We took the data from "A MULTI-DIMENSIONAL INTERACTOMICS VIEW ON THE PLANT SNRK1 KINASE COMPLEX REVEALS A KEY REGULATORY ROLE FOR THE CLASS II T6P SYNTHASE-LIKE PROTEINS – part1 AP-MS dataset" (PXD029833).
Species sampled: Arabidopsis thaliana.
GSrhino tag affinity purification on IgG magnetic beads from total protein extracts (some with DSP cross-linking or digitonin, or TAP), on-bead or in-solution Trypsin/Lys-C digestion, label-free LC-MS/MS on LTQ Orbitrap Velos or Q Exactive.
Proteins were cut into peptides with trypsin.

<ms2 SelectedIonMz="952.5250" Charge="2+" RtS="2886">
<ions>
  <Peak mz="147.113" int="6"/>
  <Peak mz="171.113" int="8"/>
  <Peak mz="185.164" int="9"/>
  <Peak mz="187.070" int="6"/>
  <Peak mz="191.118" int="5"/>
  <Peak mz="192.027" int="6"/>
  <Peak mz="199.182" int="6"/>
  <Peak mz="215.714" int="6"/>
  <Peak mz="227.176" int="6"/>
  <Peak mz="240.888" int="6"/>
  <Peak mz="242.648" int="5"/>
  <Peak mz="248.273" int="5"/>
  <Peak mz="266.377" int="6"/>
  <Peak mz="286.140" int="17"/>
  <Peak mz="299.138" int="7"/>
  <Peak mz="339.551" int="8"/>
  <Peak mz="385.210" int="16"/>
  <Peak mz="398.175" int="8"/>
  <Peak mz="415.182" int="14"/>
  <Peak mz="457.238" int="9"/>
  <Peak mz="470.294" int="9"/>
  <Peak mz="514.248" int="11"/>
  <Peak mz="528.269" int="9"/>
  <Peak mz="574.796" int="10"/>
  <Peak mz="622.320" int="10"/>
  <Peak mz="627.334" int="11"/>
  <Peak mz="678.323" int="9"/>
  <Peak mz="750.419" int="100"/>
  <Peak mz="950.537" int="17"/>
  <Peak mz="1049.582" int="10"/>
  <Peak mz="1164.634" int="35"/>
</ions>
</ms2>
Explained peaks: 147.11 (y1+), 750.42 (y6+), 950.54 (y8+), 1164.63 (y10+), 385.21 (b4+), 627.33 (b6+), 185.16 (a2+), 171.11 (int. GI), 286.14 (int. LDG), 415.18 (int. DGIE)
Top candidate: VLDGIEIDVSLPPYVFK (prob. 0.90)
Monoisotopic mass: 1903.0343 Da; Mass error: +0.6 ppm; Explained intensity: 60%; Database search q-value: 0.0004